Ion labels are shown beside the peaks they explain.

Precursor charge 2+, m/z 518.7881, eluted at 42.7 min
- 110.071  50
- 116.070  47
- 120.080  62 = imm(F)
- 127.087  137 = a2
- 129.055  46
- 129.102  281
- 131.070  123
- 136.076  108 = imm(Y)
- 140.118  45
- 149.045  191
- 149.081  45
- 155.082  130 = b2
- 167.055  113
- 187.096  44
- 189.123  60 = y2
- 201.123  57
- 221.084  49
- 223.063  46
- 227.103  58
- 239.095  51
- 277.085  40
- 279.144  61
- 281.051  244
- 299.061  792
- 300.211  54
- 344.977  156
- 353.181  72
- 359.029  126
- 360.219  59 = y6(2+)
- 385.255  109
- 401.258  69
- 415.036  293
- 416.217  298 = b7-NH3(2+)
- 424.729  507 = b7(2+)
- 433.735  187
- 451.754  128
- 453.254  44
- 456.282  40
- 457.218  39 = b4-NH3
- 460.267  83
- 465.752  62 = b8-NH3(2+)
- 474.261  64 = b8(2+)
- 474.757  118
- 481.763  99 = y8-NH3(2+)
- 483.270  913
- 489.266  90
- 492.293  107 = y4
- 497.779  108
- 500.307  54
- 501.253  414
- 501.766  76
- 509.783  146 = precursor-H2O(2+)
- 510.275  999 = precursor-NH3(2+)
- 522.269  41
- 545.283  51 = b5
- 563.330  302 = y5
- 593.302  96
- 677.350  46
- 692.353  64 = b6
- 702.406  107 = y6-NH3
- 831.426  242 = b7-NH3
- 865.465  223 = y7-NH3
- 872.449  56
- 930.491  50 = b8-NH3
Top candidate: GPYRAFRVA
Confidence in the match: 99%
Modifications: none; Formula: C48H73N15O11; Mass error: +0.2 ppm; Intensity explained: 40%; Bond coverage: 7 of 8; Neutral mass: 1035.562 Da

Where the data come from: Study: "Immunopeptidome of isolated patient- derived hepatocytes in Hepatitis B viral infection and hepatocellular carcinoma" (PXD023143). Sample from Homo sapiens. The analysis was done without digesting the sample with a protease. Which instrument and fragmentation? Orbitrap Fusion Lumos and HCD.